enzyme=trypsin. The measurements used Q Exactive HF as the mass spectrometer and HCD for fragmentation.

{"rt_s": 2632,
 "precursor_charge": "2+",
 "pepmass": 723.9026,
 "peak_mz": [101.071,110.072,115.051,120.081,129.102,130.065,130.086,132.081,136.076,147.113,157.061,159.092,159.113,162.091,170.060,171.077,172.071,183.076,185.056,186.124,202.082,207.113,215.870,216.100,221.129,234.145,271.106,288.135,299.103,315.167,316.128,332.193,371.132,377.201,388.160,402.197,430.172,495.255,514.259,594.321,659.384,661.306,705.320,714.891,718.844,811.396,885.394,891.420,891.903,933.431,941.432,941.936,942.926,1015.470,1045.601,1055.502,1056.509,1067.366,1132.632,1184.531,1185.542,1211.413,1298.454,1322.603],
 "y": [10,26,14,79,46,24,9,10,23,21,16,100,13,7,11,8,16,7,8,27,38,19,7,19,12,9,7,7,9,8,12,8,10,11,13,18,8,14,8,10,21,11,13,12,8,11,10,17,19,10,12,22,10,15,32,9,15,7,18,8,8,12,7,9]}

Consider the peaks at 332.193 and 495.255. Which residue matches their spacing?
The residue mass of tyrosine (Y) is 163.063, which matches the gap of 163.062.

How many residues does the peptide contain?
13 residues long.

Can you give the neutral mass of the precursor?
By the relation M = (m/z − 1.00728) × 2, M is 1445.791 Da.

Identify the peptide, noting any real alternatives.
* Q(+0.98)GKSPQLLVYNAK	secure

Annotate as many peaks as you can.
129.10	y(1)-H2O
1045.60	y(9)
136.08	immonium Y
147.11	y(1)
659.38	y(12)(2+)
1132.63	y(10)
402.20	b(4)
495.26	y(4)
714.89	prec-H2O(2+)
101.07	immonium Q
594.32	y(5)
130.09	y(1)-NH3
315.17	b(3)
332.19	y(3)

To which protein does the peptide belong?
Immunoglobulin kappa chain variable 12-41 (Igkv12-41, P01635), residues 60 to 72 (not unique: other genes encoding it, 4).

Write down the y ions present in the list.
y1, y3, y4, y5, y9, y10 and y12.

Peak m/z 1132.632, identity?
m/z 1132.632 is assigned as y(10), that is, the last 10 residues (SPQLLVYNAK), charge 1+.